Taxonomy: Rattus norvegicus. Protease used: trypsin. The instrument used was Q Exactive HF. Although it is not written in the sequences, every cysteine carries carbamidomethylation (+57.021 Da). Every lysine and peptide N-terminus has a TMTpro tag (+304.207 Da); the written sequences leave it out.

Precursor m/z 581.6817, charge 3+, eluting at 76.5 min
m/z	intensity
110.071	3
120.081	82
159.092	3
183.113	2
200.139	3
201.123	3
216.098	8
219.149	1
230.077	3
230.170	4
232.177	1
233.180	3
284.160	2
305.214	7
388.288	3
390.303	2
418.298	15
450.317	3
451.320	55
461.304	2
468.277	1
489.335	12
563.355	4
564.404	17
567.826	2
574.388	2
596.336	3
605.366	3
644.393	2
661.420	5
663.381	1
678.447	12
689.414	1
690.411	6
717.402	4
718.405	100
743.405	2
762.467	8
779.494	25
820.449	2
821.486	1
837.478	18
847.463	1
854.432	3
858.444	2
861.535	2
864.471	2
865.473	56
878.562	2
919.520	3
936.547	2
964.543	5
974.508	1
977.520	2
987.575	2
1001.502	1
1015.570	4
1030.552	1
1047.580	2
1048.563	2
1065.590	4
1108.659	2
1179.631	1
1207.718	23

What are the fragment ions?
451.320 y1 +K, 564.404 y2 +I, 678.447 y3 +N, 779.494 y4 +T, 878.562 y5 +V, 418.298 b1 +L, 489.335 b2 +A, 718.405 b4 +DN, 865.473 b5 +F, 964.543 b6 +V, 1065.590 b7 +T, 1179.631 b8 +N, 661.420 y3-NH3, 762.467 y4-NH3, 861.535 y5-NH3, 847.463 b5-H2O, 1047.580 b7-H2O, 1048.563 b7-NH3, 390.303 a1, 690.411 a4, 837.478 a5, 936.547 a6, 183.113 internal VT-H2O, 201.123 internal VT, 216.098 internal TN, 230.077 internal DN, 120.081 imm(F), 305.214 cleaved tag

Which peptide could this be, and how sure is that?
LADNFVTNIK
Est. probability: 0.99